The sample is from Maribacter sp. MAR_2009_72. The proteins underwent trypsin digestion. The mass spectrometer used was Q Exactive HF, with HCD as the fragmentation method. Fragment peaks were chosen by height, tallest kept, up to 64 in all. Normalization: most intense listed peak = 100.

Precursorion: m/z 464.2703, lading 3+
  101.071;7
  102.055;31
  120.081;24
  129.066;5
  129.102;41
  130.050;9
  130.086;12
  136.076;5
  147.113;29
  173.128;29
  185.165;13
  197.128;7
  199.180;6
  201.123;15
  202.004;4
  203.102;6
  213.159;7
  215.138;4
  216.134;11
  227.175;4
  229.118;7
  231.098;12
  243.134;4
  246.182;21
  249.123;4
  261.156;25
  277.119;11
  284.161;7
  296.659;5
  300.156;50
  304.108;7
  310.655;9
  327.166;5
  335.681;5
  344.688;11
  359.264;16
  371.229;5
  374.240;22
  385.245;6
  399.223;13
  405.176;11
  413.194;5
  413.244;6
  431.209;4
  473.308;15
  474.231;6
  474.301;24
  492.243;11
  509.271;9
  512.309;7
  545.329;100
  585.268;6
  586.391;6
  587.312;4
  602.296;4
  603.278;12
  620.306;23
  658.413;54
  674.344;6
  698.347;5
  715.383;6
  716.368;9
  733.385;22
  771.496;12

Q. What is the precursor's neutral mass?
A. It is 1389.789 Da, since (m/z − 1.00728) × 3 gives that value.

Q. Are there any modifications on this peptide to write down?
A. No, nothing to report.

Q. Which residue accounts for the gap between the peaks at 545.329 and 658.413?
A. Observed 113.084, residue mass 113.084, matched to leucine or isoleucine (L/I).

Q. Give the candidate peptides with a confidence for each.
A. SKFEQLIADLVK, very high, 99%

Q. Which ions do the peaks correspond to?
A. 101.071 (Q immonium); 102.055 (E immonium); 120.081 (F immonium); 129.102 (y1-18); 130.086 (y1-17); 147.113 (y1); 185.165 (internal LV-28); 199.180 (internal LI-28); 201.123 (internal DL-28); 213.159 (internal LV); 216.134 (b2); 227.175 (internal LI); 229.118 (internal DL); 246.182 (y2); 249.123 (internal FE-28); 277.119 (internal FE); 300.156 (internal IAD); 310.655 (b5(2+)); 359.264 (y3); 399.223 (internal ADLV); 405.176 (internal FEQ); 474.231 (b4-18); 492.243 (b4); 545.329 (y5); 602.296 (b5-18); 603.278 (b5-17); 620.306 (b5); 658.413 (y6); 715.383 (b6-18); 716.368 (b6-17); 733.385 (b6); 771.496 (y7)

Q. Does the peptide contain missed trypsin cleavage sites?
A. 1 found, after K2.

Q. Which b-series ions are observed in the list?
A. b2, b4, b5 and b6.

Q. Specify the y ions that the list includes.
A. y1, y2, y3, y5, y6 and y7.

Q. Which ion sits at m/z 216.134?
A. m/z 216.134 is identified as b2, representing the first 2 residues (SK), charge 1+.